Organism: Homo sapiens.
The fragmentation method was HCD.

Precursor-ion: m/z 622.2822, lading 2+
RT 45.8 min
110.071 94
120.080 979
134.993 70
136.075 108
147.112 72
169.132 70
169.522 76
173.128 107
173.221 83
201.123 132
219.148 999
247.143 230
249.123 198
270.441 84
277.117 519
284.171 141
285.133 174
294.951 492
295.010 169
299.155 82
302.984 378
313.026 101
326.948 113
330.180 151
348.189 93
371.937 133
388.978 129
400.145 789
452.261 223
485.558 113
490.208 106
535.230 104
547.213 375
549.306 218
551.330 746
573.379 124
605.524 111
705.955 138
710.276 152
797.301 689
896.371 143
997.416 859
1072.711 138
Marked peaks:
400.145  y3+ +HED
547.213  y4+ +F
710.276  y5+ +Y
797.301  y6+ +S
896.371  y7+ +V
997.416  y8+ +T
247.143  b2+ +VF
348.189  b3+ +T
490.208  y8-H2O++
330.180  b3-H2O+
219.148  a2+
173.128  TV-CO internal
201.123  TV internal
249.123  FT internal
285.133  FH internal
535.230  SYFH internal
110.071  imm H
120.080  imm F
136.075  imm Y
Ranking:
1. VFTVSYFHED (confidence 0.99)
Modified residues: none
Elemental formula: C59H78N12O18
Bond coverage: 6 of 9
Taxon: Homo sapiens
Observed mass: 1242.550 Da
Residues the ladder does not order: V1-F2, H8-D10